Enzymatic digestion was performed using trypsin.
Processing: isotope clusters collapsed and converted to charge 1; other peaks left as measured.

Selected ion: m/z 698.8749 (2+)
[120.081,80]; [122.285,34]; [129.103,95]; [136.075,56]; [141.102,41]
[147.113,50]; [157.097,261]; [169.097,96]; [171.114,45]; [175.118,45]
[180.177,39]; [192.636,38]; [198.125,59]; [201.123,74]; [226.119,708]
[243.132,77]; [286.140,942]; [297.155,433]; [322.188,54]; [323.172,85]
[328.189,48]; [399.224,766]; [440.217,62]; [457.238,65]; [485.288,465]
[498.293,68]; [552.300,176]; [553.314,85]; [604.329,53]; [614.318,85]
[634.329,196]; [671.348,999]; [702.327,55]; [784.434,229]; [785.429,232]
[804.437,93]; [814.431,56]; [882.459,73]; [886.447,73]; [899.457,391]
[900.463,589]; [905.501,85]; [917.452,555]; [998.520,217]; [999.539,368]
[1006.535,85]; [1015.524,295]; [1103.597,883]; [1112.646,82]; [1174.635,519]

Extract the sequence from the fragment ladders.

With a charge of 2+, the precursor at m/z 698.8749 amounts to 1395.735 Da as a neutral molecule.

y fragments, read from the C-terminus, starting with one water and one proton (19.018):
y1 175.118: +156.100 = R
y? 485.288: +310.170 = a stretch of undetermined residues
y? 614.318: +129.030 = E
y? 671.348: +57.030 = G
y? 784.434: +113.086 = L/I
y? 899.457: +115.023 = D
y? 998.520: +99.063 = V
Intact peptide (MH+) less the final y ion: 398.22 = a stretch of undetermined residues

b series read N-terminus first; origin at a proton (1.007):
b? 157.097: +156.090 = a mass that would fit R, or G + V
b? 286.140: +129.043 = E
b? 399.224: +113.084 = L/I
b? 498.293: +99.069 = V

Sequence with mass gaps: (156.090 Da)ELVDLGE(310.170 Da)R. L is written for L/I.

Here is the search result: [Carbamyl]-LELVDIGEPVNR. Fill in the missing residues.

The gap of 156.090 is [Carbamyl]-L, calculated 156.090.
The gap of 310.170 is PVN, calculated 310.164.
Total: 1395.736 Da calculated, 1395.735 Da from the precursor.

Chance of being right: 0.90
Identified fragments: y6 (671.348), b2 (286.140), b3 (399.224), y4 (485.288), y8 (899.457), b1 (157.097), y7 (784.434), y9 (998.520), a1 (129.103), y5 (614.318), int(EL) (243.132), b4 (498.293), int(EPVN) (440.217), int(LVD) (328.189), y1 (175.118), int(IG) (171.114)